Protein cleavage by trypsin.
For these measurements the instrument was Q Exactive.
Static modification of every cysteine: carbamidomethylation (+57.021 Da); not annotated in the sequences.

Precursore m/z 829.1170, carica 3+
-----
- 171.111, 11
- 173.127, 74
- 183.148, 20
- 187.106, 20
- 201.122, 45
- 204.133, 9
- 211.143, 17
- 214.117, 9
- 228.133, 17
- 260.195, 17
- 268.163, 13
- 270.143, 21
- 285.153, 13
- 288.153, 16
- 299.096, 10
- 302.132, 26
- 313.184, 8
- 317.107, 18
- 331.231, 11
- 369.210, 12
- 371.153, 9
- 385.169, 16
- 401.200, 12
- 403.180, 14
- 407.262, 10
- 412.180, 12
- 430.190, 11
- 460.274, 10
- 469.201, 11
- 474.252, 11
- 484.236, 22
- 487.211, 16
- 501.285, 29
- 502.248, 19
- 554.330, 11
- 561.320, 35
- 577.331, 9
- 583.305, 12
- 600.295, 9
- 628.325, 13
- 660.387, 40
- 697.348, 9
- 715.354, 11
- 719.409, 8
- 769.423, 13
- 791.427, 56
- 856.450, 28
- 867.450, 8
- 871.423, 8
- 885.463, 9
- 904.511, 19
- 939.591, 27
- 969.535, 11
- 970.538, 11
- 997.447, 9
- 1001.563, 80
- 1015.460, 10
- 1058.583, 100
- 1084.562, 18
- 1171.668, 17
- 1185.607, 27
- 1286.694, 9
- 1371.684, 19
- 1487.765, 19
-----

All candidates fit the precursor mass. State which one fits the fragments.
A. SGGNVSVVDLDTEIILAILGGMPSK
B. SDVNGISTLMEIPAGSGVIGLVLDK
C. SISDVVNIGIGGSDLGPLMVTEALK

Answer C: SISDVVNIGIGGSDLGPLMVTEALK.

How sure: 99%
Fragment matches: 260.20 y2, 331.23 y3, 460.27 y4, 561.32 y5, 660.39 y6, 791.43 y7, 904.51 y8, 1001.56 y9, 501.29 y9++, 1058.58 y10, 1171.67 y11, 1286.69 y12, 1487.77 y15, 201.12 b2, 288.15 b3, 403.18 b4, 502.25 b5, 715.35 b7, 885.46 b9, 577.33 y11-H2O++, 270.14 b3-H2O, 385.17 b4-H2O, 484.24 b5-H2O, 583.31 b6-H2O, 697.35 b7-H2O, 867.45 b9-H2O, 173.13 a2, 474.25 a5, 171.11 internal-IG, 183.15 internal-PL-CO, 211.14 internal-PL, 214.12 internal-VN, 228.13 internal-NI, 268.16 internal-LGP, 285.15 internal-NIG, 302.13 internal-SDV, 313.18 internal-VVN, 317.11 internal-GGSD, 401.20 internal-SDVV